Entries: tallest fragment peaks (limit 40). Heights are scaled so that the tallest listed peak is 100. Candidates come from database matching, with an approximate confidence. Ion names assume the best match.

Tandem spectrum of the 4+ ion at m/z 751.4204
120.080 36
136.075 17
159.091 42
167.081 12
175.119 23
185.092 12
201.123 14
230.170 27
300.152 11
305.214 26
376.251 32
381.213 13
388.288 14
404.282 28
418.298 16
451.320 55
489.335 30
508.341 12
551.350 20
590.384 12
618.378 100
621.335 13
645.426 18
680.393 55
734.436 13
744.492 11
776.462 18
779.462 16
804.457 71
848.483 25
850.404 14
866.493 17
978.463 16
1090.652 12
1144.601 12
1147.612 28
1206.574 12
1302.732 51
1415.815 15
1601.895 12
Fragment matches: b3 = 618.378, b4 = 804.457, y1 = 451.320, y9 = 1302.732, imm(W) = 159.091, b1 = 376.251, b2 = 489.335, whole tag = 305.214, a4 = 776.462, y10 = 1415.815, internal-SL = 201.123, y4 = 734.436, internal-PS-18 = 167.081, internal-PS = 185.092, a3 = 590.384, y7 = 1090.652, y2 = 508.341, y11 = 1601.895
Peptide call: [+304.2071]-ALEWPSLTAQWLPDVTRPEGK[+304.2071] (0.99)
Calculated monoisotopic mass: 3001.6522 Da; Precursor mass error: +0.1 ppm; Matched intensity: 55%; Bond coverage: 11 of 20; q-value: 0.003; Taxon: Mus musculus; Measured neutral mass: 3001.652 Da; Peptide ends: one end was not made by the enzyme

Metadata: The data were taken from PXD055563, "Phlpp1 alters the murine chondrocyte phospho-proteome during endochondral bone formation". Organism(s): Mus musculus. Experimental condition: material: chondrocytes; extract: total protein (unenriched); fraction: 04. The proteins underwent trypsin digestion. Run on Orbitrap Fusion Lumos.